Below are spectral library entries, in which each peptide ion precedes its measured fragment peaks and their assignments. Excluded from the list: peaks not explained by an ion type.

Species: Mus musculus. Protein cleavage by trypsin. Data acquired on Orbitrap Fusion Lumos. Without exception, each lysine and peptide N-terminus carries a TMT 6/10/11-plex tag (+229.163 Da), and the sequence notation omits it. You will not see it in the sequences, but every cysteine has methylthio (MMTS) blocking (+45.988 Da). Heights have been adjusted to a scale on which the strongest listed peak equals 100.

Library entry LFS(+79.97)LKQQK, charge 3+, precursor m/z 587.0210
> 230.170 ... 14 intact tag
> 315.259 ... 2 a1
> 343.254 ... 4 b1
> 376.276 ... 5 y1
> 490.322 ... 1 b2
> 495.329 ... 2 y4^2
> 504.334 ... 2 y2
> 515.346 ... 2 b5-98^2
> 551.871 ... 6 y5^2
> 554.362 ... 100 precursor-98^3
> 559.344 ... 4 b3-98
> 581.017 ... 3 precursor-18^3
> 632.393 ... 3 y3
> 659.916 ... 6 y7-98^2
Estimated confidence: 0.99

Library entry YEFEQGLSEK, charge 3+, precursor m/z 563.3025
> 101.071 ... 6 immonium Q
> 102.055 ... 12 immonium E
> 120.080 ... 12 immonium F
> 173.128 ... 2 internal-LS-28
> 186.087 ... 4 internal-QG
> 189.086 ... 3 internal-SE-28
> 199.071 ... 4 internal-SE-18
> 201.123 ... 2 internal-LS
> 217.081 ... 4 internal-SE
> 230.170 ... 21 intact tag
> 244.157 ... 2 y2-18^2
> 258.108 ... 2 internal-EQ
> 277.118 ... 2 internal-EF
> 365.239 ... 2 a1
> 376.275 ... 48 y1
> 393.233 ... 7 b1
> 487.307 ... 6 y2-18
> 494.281 ... 3 a2
> 505.317 ... 32 y2
> 522.275 ... 36 b2
> 574.339 ... 7 y3-18
> 592.349 ... 100 y3
> 641.348 ... 8 a3
> 651.333 ... 5 b3-18
> 669.344 ... 44 b3
> 705.433 ... 8 y4
> 744.445 ... 2 y5-18
> 762.455 ... 20 y5
> 770.391 ... 11 a4
> 798.386 ... 50 b4
> 890.512 ... 2 y6
> 898.451 ... 5 a5
> 926.444 ... 15 b5
> 955.472 ... 2 a6
> 965.456 ... 2 b6-18
> 966.440 ... 6 b6-17
> 983.465 ... 55 b6
Estimated confidence: 0.99